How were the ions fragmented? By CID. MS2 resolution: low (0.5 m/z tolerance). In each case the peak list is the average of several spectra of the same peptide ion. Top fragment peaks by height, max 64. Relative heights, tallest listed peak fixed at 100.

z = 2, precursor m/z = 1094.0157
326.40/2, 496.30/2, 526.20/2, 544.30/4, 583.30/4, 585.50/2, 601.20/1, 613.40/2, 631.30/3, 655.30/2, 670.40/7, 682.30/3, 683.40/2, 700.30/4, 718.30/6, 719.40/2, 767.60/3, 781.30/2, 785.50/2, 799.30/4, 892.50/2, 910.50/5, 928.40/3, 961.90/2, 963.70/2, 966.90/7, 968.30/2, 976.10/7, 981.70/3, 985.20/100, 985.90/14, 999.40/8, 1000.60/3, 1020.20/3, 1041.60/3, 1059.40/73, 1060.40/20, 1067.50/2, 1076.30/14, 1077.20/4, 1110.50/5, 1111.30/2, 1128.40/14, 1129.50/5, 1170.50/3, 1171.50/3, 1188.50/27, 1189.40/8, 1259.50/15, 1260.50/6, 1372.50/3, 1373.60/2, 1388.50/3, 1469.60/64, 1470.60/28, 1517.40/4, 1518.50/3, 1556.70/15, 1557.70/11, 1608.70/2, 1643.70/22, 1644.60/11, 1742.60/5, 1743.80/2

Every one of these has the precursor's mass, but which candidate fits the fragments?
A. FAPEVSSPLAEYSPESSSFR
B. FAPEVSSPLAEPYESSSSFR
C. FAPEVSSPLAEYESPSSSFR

B, namely FAPEVSSPLAEPYESSSSFR.

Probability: 0.99
Peak assignments:
496.30 → y4+
526.20 → b5-H2O+
544.30 → b5+
583.30 → y5+
631.30 → b6+
670.40 → y6+
700.30 → b7-H2O+
718.30 → b7+
719.40 → b7+ 13C
781.30 → y7-H2O+
799.30 → y7+
910.50 → b9-H2O+
928.40 → b9+
985.20 → y18++
999.40 → b10+
1000.60 → b10+ 13C
1059.40 → y9+
1060.40 → y9+ 13C
1110.50 → b11-H2O+
1111.30 → b11-H2O+ 13C
1128.40 → b11+
1129.50 → b11+ 13C
1170.50 → y10-H2O+
1188.50 → y10+
1189.40 → y10+ 13C
1259.50 → y11+
1260.50 → y11+ 13C
1372.50 → y12+
1373.60 → y12+ 13C
1388.50 → b13+
1469.60 → y13+
1470.60 → y13+ 13C
1556.70 → y14+
1557.70 → y14+ 13C
1643.70 → y15+
1644.60 → y15+ 13C